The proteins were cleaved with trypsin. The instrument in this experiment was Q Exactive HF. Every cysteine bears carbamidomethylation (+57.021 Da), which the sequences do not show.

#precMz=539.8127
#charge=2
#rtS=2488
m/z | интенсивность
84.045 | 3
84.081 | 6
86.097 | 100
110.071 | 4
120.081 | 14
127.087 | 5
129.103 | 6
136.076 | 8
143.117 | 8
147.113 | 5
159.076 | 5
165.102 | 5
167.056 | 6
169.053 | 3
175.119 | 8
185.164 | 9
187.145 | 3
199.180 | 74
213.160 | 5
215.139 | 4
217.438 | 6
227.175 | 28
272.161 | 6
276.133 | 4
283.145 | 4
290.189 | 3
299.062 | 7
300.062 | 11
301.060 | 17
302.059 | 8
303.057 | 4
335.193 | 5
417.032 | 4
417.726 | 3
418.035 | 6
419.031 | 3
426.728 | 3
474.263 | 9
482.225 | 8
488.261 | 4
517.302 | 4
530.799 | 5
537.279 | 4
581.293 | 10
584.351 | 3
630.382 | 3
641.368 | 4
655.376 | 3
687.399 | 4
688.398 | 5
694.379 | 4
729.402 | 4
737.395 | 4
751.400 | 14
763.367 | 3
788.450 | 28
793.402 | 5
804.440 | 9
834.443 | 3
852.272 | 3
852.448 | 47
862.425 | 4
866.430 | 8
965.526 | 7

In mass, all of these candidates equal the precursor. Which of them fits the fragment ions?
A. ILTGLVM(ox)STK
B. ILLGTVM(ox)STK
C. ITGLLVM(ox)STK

Result: A, ILTGLVM(ox)STK. Matched b and y ions: 10 for A, 8 for B and 8 for C.

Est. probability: 0.99
Marked peaks: 84.081 (Imm-K-NH3) | 86.097 (Imm-L/I) | 129.103 (y1-H2O) | 147.113 (y1) | 159.076 (int. TG) | 185.164 (int. LV-CO) | 187.145 (int. LT-CO) | 199.180 (a2) | 213.160 (int. LV) | 215.139 (int. LT) | 227.175 (b2) | 272.161 (int. LTG) | 335.193 (y3) | 417.726 (y8-H2O++) | 426.728 (y8++) | 474.263 (y9-H2O++) | 482.225 (y4) | 530.799 (precursor-H2O++) | 581.293 (y5) | 630.382 (y6-CH4SO) | 687.399 (y7-CH4SO) | 694.379 (y6) | 751.400 (y7) | 788.450 (y8-CH4SO) | 834.443 (y8-H2O) | 852.448 (y8) | 965.526 (y9)